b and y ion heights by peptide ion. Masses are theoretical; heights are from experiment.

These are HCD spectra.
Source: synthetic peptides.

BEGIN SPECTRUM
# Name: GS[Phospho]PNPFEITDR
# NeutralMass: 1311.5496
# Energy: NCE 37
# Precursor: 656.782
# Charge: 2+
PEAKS
175.119=17% = y1
290.146=1% = y2
391.194=7% = y3
439.224=8% = y7(2+)
504.278=12% = y4
633.320=14% = y5
780.389=13% = y6
877.441=100% = y7
991.484=28% = y8
END SPECTRUM

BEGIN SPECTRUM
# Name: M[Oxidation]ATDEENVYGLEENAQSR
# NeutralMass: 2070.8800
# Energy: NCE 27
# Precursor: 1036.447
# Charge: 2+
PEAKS
175.119=4% = y1
219.080=21% = b2
262.151=13% = y2
320.127=8% = b3
390.210=11% = y3
435.154=11% = b4
461.247=10% = y4
564.197=10% = b5
575.290=16% = y5
693.240=10% = b6
704.332=22% = y6
807.283=10% = b7
833.375=43% = y7
906.351=29% = b8
946.459=14% = y8
1003.480=84% = y9
1069.414=8% = b9
1126.436=3% = b10
1166.544=100% = y10
1239.520=4% = b11
1265.612=16% = y11
1368.562=1% = b12
1379.655=19% = y12
1508.698=10% = y13
1637.740=4% = y14
1752.767=5% = y15
1853.815=2% = y16
END SPECTRUM

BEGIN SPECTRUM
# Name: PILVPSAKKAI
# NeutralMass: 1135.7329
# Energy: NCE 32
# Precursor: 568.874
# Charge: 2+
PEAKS
132.102=3% = y1
203.139=2% = y2
211.144=83% = b2
324.228=100% = b3
331.234=11% = y3
357.729=8% = y7(2+)
423.297=21% = b4
459.329=8% = y4
467.808=2% = b9(2+)
503.326=2% = b10(2+)
520.349=2% = b5
530.366=4% = y5
617.398=4% = y6
678.419=1% = b7
714.451=97% = y7
813.519=21% = y8
926.603=24% = y9
1039.687=4% = y10
END SPECTRUM

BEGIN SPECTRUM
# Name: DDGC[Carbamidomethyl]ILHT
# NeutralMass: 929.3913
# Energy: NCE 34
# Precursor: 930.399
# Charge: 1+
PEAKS
231.061=10% = b2
257.124=100% = y2
288.083=11% = b3
370.208=23% = y3
448.113=65% = b4
483.293=5% = y4
561.197=25% = b5
643.323=1% = y5
674.281=7% = b6
700.345=8% = y6
811.340=12% = b7
815.372=3% = y7
END SPECTRUM

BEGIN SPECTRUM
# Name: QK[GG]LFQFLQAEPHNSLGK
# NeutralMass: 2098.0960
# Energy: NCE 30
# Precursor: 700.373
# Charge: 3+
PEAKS
147.113=10% = y1
204.134=12% = y2
317.218=3% = y3
328.180=4% = y6(2+)
371.204=12% = b2
376.706=32% = y7(2+)
380.211=4% = b5(2+)
404.250=3% = y4
453.745=5% = b6(2+)
476.746=5% = y9(2+)
484.288=5% = b3
518.293=15% = y5
540.775=4% = y10(2+)
574.317=3% = b8(2+)
597.317=6% = y11(2+)
631.356=6% = b4
655.352=16% = y6
670.852=5% = y12(2+)
734.881=3% = y13(2+)
752.405=100% = y7
759.415=13% = b5
808.415=7% = y14(2+)
864.957=8% = y15(2+)
881.448=20% = y8
906.483=17% = b6
952.485=42% = y9
1080.543=21% = y10
1193.627=10% = y11
END SPECTRUM

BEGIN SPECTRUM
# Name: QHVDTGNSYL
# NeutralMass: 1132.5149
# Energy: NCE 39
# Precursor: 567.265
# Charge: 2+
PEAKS
132.102=82% = y1
266.125=91% = b2
295.165=71% = y2
319.648=4% = b6(2+)
365.193=100% = b3
376.670=4% = b7(2+)
480.220=24% = b4
581.268=22% = b5
638.289=53% = b6
752.332=56% = b7
839.364=42% = b8
1002.428=2% = b9
END SPECTRUM

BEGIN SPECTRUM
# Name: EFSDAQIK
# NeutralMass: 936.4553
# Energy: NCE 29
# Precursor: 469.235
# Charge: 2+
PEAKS
147.113=25% = y1
260.197=29% = y2
277.118=4% = b2
331.179=6% = y6(2+)
388.255=10% = y3
404.714=2% = y7(2+)
459.293=58% = y4
574.320=44% = y5
661.352=100% = y6
808.420=4% = y7
END SPECTRUM

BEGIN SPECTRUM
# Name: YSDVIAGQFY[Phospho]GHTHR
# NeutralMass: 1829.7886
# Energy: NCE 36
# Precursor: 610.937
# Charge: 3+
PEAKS
175.119=62% = y1
251.103=27% = b2
312.178=33% = y2
366.130=100% = b3
413.226=40% = y3
425.671=14% = y6(2+)
465.198=7% = b4
499.206=40% = y7(2+)
550.284=22% = y4
591.746=62% = y9(2+)
607.306=66% = y5
627.264=90% = y10(2+)
683.806=27% = y11(2+)
850.336=52% = y6
997.404=79% = y7
1182.484=52% = y9
1253.521=47% = y10
END SPECTRUM

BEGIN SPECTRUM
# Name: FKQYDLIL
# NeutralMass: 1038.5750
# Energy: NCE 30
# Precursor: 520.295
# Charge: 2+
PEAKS
132.102=54% = y1
245.186=17% = y2
276.171=7% = b2
341.663=5% = b5(2+)
398.205=6% = b6(2+)
404.229=8% = b3
567.293=7% = b4
682.320=24% = b5
795.404=100% = b6
908.488=28% = b7
END SPECTRUM